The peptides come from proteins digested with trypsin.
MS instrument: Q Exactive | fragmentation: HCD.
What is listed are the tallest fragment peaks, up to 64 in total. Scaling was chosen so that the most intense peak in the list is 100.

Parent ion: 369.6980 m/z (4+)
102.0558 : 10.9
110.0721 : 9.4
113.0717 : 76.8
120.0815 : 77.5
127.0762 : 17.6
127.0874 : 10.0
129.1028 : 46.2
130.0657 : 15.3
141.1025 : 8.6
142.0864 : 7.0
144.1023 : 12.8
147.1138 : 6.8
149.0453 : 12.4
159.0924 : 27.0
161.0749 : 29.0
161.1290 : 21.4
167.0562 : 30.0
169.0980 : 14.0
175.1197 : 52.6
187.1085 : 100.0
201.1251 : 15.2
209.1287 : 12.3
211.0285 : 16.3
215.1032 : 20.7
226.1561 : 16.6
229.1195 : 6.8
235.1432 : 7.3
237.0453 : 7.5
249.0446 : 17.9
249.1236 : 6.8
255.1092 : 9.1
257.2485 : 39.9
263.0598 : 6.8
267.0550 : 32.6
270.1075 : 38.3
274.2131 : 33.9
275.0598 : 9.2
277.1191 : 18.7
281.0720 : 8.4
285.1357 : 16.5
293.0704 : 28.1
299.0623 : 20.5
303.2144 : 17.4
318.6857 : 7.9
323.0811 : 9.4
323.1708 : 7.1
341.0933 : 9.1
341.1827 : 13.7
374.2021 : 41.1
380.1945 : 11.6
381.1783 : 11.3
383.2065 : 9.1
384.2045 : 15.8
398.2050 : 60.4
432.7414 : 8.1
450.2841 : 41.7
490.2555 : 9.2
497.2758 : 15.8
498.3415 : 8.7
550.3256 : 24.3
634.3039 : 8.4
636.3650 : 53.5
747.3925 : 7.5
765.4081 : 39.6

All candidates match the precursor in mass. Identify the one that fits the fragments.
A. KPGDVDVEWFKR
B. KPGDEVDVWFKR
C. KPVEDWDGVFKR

Answer A: KPGDVDVEWFKR.

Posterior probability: 99%
Fragment annotation: E immonium (102.0558), F immonium (120.0815), W immonium (159.0924), y1 (175.1197), b2-NH3 (209.1287), b2 (226.1561), int. PGD (270.1075), y2 (303.2144), y4^2 (318.6857), y5-H2O^2 (374.2021), b4-H2O (380.1945), b4-NH3 (381.1783), y5^2 (383.2065), b4 (398.2050), y6^2 (432.7414), y3 (450.2841), y7^2 (490.2555), b5 (497.2758), y4 (636.3650), y5-H2O (747.3925), y5 (765.4081)